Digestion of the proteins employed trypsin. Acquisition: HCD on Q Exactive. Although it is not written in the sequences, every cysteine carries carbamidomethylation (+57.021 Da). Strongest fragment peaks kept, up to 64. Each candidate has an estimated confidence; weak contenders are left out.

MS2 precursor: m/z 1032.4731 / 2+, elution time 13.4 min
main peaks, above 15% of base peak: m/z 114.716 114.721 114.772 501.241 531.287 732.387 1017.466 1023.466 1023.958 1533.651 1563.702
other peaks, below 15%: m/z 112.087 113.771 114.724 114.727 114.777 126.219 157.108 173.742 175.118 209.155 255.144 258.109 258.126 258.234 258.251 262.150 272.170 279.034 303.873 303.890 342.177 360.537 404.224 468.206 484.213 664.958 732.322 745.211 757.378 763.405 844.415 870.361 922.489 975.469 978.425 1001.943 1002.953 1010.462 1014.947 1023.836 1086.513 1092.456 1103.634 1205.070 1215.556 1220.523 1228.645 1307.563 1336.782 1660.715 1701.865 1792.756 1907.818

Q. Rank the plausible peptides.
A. RAASDGQYENQSPEATSPR (99%)

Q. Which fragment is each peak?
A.
- 175.118: y1
- 272.170: y2
- 531.287: y5
- 757.378: y7
- 844.415: y8
- 1086.513: y10
- 1215.556: y11
- 1563.702: y14
- 1907.818: y18
- 501.241: b5
- 978.425: b9
- 1092.456: b10
- 1220.523: b11
- 1307.563: b12
- 1533.651: b14
- 1792.756: b17
- 157.108: y1-H2O
- 255.144: y2-NH3
- 342.177: y3-NH3
- 1660.715: y15-H2O
- 484.213: b5-NH3
- 1023.466: precursor-H2O++
- 1023.958: precursor-NH3++
- 112.087: immonium R-NH3

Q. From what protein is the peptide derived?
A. Tensin-1 (TNS1, Q9HBL0), residues 1021 to 1039.